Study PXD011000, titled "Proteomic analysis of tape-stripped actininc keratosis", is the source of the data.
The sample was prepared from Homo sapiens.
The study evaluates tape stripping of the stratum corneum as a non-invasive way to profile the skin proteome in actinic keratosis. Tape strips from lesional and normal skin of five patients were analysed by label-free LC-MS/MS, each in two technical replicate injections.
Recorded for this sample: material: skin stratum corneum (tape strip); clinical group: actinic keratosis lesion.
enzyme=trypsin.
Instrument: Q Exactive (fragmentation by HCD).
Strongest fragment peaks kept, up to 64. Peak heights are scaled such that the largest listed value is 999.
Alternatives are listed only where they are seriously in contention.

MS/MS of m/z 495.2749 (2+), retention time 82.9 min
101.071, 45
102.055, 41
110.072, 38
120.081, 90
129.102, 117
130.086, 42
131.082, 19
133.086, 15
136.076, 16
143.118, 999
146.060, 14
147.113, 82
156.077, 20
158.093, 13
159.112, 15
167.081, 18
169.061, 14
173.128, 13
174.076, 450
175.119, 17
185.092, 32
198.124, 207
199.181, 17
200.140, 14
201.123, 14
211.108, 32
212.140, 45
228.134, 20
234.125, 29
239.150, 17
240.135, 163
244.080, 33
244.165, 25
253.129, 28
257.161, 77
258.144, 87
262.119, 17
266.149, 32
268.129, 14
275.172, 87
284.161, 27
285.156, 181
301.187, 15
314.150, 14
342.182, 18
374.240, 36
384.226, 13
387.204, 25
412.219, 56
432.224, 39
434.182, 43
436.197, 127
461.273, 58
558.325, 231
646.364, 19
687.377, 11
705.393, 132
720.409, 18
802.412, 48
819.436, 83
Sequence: [Carbamidomethyl]-LNFPSVQK
P(correct): 80%
Observed mass: 988.535 Da
Annotated peaks: 147.113 y1, 275.172 y2, 374.240 y3, 461.273 y4, 558.325 y5, 705.393 y6, 819.436 y7, 285.156 b2, 432.224 b3, 129.102 y1-H2O, 130.086 y1-NH3, 258.144 y2-NH3, 687.377 y6-H2O, 802.412 y7-NH3, 268.129 b2-NH3, 143.118 a1, 257.161 a2, 167.081 internal-PS-H2O, 185.092 internal-PS, 200.140 internal-VQ-CO, 228.134 internal-VQ, 234.125 internal-NF-CO, 262.119 internal-NF, 266.149 internal-PSV-H2O, 284.161 internal-PSV, 412.219 internal-PSVQ, 101.071 immonium Q, 120.081 immonium F